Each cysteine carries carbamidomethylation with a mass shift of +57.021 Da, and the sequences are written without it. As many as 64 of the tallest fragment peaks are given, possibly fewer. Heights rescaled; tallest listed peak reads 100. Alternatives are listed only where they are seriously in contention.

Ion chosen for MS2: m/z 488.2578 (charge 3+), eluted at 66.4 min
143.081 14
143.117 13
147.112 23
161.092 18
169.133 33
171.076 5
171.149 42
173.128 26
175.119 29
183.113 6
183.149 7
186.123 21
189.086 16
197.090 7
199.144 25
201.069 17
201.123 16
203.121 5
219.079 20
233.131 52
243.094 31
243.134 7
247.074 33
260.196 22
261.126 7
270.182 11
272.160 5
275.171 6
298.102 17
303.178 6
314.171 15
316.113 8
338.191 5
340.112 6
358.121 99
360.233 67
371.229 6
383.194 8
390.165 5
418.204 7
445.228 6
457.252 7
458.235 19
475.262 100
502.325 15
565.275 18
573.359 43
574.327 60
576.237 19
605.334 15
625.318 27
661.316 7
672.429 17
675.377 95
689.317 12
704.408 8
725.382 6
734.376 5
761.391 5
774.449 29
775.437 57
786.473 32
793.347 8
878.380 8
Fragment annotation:
mz,ion
175.119,y1
360.233,y3
475.262,y4
574.327,y5
675.377,y6
338.191,y6^2
774.449,y7
261.126,b2
390.165,b3
576.237,b5
689.317,b6
457.252,y4-H2O
458.235,y4-NH3
625.318,b6-CH4SO
233.131,a2
270.182,internal GLV
298.102,internal EEG-H2O
316.113,internal EEG
371.229,internal GLVT
Best candidate: M[Oxidation]IEEGLVTVN[Deamidated]GKR, 0.98
Calculated mass: 1461.7497 Da
Intensity explained: 42%
Bonds covered: 9 of 12
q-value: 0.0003
Protein's organism: Bdellovibrio bacteriovorus
Measured neutral mass: 1461.752 Da
Order taken from the database: M1-I2, E4-G5, G11-K12

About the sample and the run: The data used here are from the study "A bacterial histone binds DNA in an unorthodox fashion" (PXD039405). Sample conditions: organism: Bdellovibrio bacteriovorus; material: cells; extract: whole cell extract; method: Q Exactive, HCD, 120 min gradient. Protease used: trypsin. The peptide ions were fragmented by HCD.